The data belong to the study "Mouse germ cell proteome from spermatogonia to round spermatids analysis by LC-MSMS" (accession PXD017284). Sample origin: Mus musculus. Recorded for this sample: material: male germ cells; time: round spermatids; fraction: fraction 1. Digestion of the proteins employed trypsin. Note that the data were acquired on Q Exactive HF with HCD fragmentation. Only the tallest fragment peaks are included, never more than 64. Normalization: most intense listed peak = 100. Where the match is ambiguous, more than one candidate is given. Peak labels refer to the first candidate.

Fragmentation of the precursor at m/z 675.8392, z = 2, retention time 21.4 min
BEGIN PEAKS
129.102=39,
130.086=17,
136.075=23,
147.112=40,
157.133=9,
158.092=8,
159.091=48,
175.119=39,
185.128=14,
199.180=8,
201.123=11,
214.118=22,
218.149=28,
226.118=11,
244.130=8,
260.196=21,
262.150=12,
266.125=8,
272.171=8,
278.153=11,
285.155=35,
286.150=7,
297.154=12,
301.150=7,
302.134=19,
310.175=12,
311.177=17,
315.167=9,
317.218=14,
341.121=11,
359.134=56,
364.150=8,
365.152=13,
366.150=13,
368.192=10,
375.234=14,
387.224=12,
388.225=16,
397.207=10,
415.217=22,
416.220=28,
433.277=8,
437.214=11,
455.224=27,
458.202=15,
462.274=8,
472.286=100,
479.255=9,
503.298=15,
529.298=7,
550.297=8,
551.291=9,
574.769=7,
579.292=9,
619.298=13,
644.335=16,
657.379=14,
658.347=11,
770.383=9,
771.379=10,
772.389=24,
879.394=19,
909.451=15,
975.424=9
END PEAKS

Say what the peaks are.
y1 175.119, y2 262.150, y3 375.234, y4 472.286, y6 644.335, y7 772.389, y8 909.451, y12^2 619.298, b2 185.128, b6 579.292, b9 879.394, y1-17 158.092, y11-18^2 574.769, a2 157.133, a6 551.291, internal GAH 266.125

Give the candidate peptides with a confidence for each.
IAEGAHQGDPLSR
Posterior probability: 0.99

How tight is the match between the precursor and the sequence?
The expected m/z is 675.8417, making the error -3.6 ppm.